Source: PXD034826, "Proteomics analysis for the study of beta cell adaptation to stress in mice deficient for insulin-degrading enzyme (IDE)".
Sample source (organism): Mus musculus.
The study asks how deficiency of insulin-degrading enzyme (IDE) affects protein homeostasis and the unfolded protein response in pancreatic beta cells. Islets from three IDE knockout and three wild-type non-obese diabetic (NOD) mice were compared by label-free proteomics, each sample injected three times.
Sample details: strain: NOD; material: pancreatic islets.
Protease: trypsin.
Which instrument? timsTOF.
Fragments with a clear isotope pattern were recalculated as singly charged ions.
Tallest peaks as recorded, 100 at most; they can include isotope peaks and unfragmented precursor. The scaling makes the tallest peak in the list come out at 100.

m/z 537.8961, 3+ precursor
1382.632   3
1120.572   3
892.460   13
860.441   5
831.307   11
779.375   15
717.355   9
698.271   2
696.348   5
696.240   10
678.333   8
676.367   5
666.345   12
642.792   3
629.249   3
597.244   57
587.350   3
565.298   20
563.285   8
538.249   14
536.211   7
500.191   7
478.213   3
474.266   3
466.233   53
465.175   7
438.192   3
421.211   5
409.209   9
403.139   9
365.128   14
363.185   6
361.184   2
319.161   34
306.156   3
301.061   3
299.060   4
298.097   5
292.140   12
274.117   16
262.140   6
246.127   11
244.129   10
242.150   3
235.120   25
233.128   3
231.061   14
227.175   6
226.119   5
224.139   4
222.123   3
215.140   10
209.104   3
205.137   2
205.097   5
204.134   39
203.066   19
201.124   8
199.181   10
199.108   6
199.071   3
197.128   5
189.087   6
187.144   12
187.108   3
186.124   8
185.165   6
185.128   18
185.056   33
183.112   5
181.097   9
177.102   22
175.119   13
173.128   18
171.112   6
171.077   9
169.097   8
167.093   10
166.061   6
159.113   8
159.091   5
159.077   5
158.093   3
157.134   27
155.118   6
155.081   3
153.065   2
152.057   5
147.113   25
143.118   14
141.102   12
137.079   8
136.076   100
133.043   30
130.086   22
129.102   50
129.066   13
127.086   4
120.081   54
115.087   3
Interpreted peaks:
120.08  immonium F
129.10  y_1-H2O+
130.09  y_1-NH3+
133.04  immonium C(cam)
136.08  immonium Y
137.08  immonium Y iso1
147.11  y_1+
203.07  a_2+
231.06  b_2+
306.16  int(PHA)
319.16  y_2+
465.18  b_4+
466.23  y_3+
536.21  b_5+
565.30  y_4+
629.25  int(PHAC(+57.02)Y)
642.79  y_10++
666.35  y_5+
696.24  b_6+
Best hit: DDPHAC(+57.02)YSTVFD(+57.02)K
Reliability: low, 60%